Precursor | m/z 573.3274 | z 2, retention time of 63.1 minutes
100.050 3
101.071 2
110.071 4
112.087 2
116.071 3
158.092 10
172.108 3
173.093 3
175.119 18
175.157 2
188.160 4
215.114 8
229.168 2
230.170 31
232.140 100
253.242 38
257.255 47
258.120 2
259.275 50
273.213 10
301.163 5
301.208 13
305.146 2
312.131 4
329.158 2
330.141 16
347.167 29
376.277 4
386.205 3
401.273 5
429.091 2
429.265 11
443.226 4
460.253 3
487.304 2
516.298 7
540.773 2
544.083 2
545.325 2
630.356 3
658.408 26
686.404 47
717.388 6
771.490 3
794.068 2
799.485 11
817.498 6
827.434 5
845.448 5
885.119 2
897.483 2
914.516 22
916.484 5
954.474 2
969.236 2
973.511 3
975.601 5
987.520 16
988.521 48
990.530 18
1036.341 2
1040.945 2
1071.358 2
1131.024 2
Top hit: [TMT6plex]-AQSGLIN[Deamidated]GR, probability 99%
Modified residues: a TMT 6/10/11-plex tag on the N-terminus and deamidation on N7 | Chemical formula: C45[13C]4H85N14[15N]O16 | Calculated mass: 1144.6403 Da | Precursor mass error: -0.1 ppm | Explained intensity: 57% | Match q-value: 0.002 | Order not shown by the fragments: G4-L5
Peak assignments: 175.119 y1, 232.140 y2, 347.167 y3, 460.253 y4, 630.356 y6, 717.388 y7, 845.448 y8, 301.208 b1, 429.265 b2, 516.298 b3, 686.404 b5, 799.485 b6, 914.516 b7, 158.092 y1-NH3, 215.114 y2-NH3, 329.158 y3-H2O, 330.141 y3-NH3, 443.226 y4-NH3, 827.434 y8-H2O, 897.483 b7-NH3, 273.213 a1, 401.273 a2, 658.408 a5, 771.490 a6, 386.205 internal-QSGL, 101.071 Imm-Q, 112.087 Imm-R-NH3, 230.170 tag ion

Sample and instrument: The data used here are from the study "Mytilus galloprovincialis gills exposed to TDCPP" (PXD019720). Derived from Mytilus galloprovincialis. Experimental condition: run type: fraction series; material: gills; mixed conditions: control, solvent control (acetone) and TDCPP 10 µg/L at 7 and 28 days; extract: high pH reversed-phase peptide fraction; fraction: fraction 3. Digestion: trypsin. Data were collected on LTQ Orbitrap Elite.